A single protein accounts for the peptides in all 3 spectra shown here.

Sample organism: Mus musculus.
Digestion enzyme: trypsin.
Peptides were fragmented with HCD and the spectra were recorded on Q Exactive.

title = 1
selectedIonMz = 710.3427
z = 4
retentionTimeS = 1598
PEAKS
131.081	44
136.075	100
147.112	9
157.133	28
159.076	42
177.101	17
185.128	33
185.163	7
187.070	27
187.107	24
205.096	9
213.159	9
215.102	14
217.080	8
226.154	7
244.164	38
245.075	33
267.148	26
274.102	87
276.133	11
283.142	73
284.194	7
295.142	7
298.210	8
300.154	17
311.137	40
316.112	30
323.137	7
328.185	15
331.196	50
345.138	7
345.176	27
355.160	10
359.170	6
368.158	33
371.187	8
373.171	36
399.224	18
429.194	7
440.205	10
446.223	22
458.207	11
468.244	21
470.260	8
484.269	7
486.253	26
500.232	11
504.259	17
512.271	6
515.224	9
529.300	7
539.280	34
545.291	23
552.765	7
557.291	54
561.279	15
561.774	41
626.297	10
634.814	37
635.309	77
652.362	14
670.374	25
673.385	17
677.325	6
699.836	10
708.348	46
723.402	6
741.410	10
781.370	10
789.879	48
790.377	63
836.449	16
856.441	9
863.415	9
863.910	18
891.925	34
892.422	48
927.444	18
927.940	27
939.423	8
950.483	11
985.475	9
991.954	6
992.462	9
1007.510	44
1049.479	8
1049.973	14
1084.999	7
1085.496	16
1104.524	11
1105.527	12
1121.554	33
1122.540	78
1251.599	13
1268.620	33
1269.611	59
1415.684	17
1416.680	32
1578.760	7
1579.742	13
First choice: SADVLALADEAGFYFFNGNYKVDSPK (99%)
Assigned peaks: Imm-Y at 136.075, b3 at 274.102, internal-FY-CO at 283.142, y13 2+ isotope at 790.377, b6 at 557.291, y3 at 331.196, y15 2+ isotope at 892.422, y13 2+ at 789.879, y12 2+ at 708.348, y9 at 1007.510, a2 at 131.081, b2 at 159.076, internal-FY at 311.137, y2 at 244.164, y11 2+ at 634.814, b4 at 373.171, y15 2+ at 891.925, b6-H2O at 539.280, y11 at 1268.620, internal-GFY at 368.158, internal-LA at 185.128, y10 at 1121.554, internal-DE at 245.075, internal-ADE at 316.112, internal-LA-CO at 157.133, y16 2+ isotope at 927.940, a4 at 345.176, internal-AD at 187.070, b5 at 486.253, internal-FF-CO at 267.148, b7 at 670.374, y5 at 545.291, y4 at 446.223, b5-H2O at 468.244, y14 2+ isotope at 863.910, y16 2+ at 927.444, internal-ADVL at 399.224, y12 at 1415.684, y9 2+ at 504.259, internal-GF-CO at 177.101, internal-LAD at 300.154, y6 at 673.385, y19 2+ isotope at 1085.496, y7 at 836.449, internal-DVL at 328.185, y10 2+ at 561.279, y4-NH3 2+ at 215.102, y18 2+ isotope at 1049.973, b7-H2O at 652.362, y11-NH3 at 1251.599, y10-NH3 isotope at 1105.527, internal-AGF at 276.133, y10-NH3 at 1104.524, internal-FYF at 458.207, y8 at 950.483, y12-NH3 2+ at 699.836, b4-H2O at 355.160, y11-NH3 2+ at 626.297, b8 at 741.410, y13-NH3 2+ at 781.370, y14 2+ at 863.415, y1 at 147.112, b9 at 856.441, b10 at 985.475, internal-GFYF at 515.224, y17 2+ isotope at 992.462, internal-GF at 205.096, internal-VL at 213.159, internal-LAL at 298.210, internal-DE-CO at 217.080, y18 2+ at 1049.479, y2-H2O at 226.154, internal-VL-CO at 185.163, internal-FF at 295.142, internal-VLA at 284.194, y13 at 1578.760, y10-NH3 2+ at 552.765, y19 2+ at 1084.999, y4-NH3 at 429.194, y17 2+ at 991.954, b8-H2O at 723.402

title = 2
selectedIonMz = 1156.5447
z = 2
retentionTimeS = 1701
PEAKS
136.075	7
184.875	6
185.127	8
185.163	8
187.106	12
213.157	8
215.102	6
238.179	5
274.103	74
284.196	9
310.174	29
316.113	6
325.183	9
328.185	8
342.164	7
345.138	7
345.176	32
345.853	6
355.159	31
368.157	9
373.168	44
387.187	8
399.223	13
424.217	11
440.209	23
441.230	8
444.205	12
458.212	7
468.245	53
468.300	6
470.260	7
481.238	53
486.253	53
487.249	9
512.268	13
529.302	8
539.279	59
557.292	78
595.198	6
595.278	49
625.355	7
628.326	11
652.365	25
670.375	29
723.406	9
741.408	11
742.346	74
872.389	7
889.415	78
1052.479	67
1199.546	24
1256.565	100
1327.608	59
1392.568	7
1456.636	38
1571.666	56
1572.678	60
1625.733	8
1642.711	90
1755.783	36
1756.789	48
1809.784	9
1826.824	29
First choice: SADVLALADEAGFYFFNGNYK (99%)
Assigned peaks: y10 at 1256.565, y14 at 1642.711, b6 at 557.292, y7 at 889.415, b3 at 274.103, y6 at 742.346, y8 at 1052.479, y13 isotope at 1572.678, y11 at 1327.608, b6-H2O at 539.279, y13 at 1571.666, y4 at 481.238, b5-H2O at 468.245, b5 at 486.253, y5 at 595.278, y15 isotope at 1756.789, b4 at 373.168, y12 at 1456.636, y15 at 1755.783, a4 at 345.176, b4-H2O at 355.159, b7 at 670.375, y2 at 310.174, y16 at 1826.824, b7-H2O at 652.365, y9 at 1199.546, internal-ADVL at 399.223, internal-DV-CO at 187.106, b8 at 741.408, y3 at 424.217, internal-GFY at 368.157, internal-VLA at 284.196, b8-H2O at 723.406, y16-NH3 at 1809.784, internal-DVL at 328.185, internal-VL at 213.157, internal-VL-CO at 185.163, internal-LA at 185.127, Imm-Y at 136.075, y7-NH3 at 872.389, internal-DV at 215.102, internal-ADE at 316.113

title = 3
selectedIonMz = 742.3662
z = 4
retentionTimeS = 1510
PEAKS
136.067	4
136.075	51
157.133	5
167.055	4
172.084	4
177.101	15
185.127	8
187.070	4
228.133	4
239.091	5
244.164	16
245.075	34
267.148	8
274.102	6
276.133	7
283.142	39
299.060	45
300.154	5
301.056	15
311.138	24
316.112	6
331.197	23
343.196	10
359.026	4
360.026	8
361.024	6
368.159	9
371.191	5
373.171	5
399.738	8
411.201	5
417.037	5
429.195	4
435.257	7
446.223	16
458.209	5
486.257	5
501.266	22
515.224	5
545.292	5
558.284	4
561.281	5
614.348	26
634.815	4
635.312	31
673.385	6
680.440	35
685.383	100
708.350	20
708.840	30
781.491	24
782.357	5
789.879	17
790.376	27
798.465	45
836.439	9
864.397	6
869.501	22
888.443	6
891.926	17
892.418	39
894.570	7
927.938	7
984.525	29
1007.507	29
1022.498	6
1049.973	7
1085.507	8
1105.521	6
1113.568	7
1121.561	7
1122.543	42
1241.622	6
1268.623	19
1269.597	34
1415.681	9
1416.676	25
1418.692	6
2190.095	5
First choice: KSADVLALADEAGFYFFNGNYKVDSPK (99%)
Assigned peaks: b7 at 685.383, Imm-Y at 136.075, b8 at 798.465, internal-FY-CO at 283.142, internal-DE at 245.075, b10 at 984.525, y9 at 1007.507, y13 2+ isotope at 790.376, b6 at 614.348, internal-FY at 311.138, y3 at 331.197, b9 at 869.501, b5 at 501.266, y12 2+ at 708.350, y11 at 1268.623, y15 2+ at 891.926, y13 2+ at 789.879, y4 at 446.223, y2 at 244.164, b7 2+ at 343.196, y12 at 1415.681, y7 at 836.439, internal-GFY at 368.159, internal-LA at 185.127, b8 2+ at 399.738, b11 at 1113.568, b9 2+ at 435.257, y10 at 1121.561, internal-AGF at 276.133, internal-SAD at 274.102, b13 at 1241.622, internal-ADE at 316.112, y6 at 673.385, y10 2+ at 561.281, internal-LA-CO at 157.133, internal-SADV at 373.171, internal-LAD at 300.154, internal-ALAD at 371.191, y5 at 545.292, internal-FYF at 458.209, internal-GFYF at 515.224, internal-AD at 187.070, y11 2+ at 634.815, y4-NH3 at 429.195

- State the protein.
  ADAMTS-like protein 2 (Adamtsl2, Q7TSK7).

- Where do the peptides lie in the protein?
  KSADVLALADEAGFYFFNGNYKVDSPK (249-275), SADVLALADEAGFYFFNGNYK (250-270), SADVLALADEAGFYFFNGNYKVDSPK (250-275).

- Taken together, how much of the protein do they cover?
  27 of 957 residues; coverage 3%.